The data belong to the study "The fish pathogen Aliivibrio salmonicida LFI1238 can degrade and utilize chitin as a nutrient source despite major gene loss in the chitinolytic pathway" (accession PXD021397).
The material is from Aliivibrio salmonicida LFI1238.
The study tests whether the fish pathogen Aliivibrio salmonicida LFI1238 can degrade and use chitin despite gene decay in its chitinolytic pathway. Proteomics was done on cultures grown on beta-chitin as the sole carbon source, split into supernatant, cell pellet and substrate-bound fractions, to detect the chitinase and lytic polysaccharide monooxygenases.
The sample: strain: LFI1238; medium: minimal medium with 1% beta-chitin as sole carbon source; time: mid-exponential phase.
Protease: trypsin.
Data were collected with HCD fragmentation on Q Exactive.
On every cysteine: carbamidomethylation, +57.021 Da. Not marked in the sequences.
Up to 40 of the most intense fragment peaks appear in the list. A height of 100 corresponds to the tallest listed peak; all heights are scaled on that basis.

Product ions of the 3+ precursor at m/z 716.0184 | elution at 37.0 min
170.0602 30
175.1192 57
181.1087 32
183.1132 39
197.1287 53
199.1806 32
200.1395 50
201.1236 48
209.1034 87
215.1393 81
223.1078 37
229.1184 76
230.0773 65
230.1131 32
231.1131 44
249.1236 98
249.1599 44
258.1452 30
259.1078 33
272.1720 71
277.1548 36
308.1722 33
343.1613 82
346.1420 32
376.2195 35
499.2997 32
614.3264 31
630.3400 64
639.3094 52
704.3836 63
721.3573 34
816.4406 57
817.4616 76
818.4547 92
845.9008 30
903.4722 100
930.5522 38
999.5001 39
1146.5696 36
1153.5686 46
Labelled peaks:
ion	m/z
b3+	343.1613
b2+	229.1184
a2+	201.1236
y8+	999.5001
y9+	1146.5696
y3+	376.2195
y5+	614.3264
y13++	845.9008
y2-NH3+	258.1452
Best hit: LDNIETQWFTHFTHTQK (90%)
Modifications: none
Chemical formula: C98H140N26O29
Matched intensity: 20%
Bonds covered: 7 of 16
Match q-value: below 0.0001
Taxon: Aliivibrio salmonicida
Order not shown by the fragments: L1-D2, E5-W8, T10-F12, T13-H14, T15-K17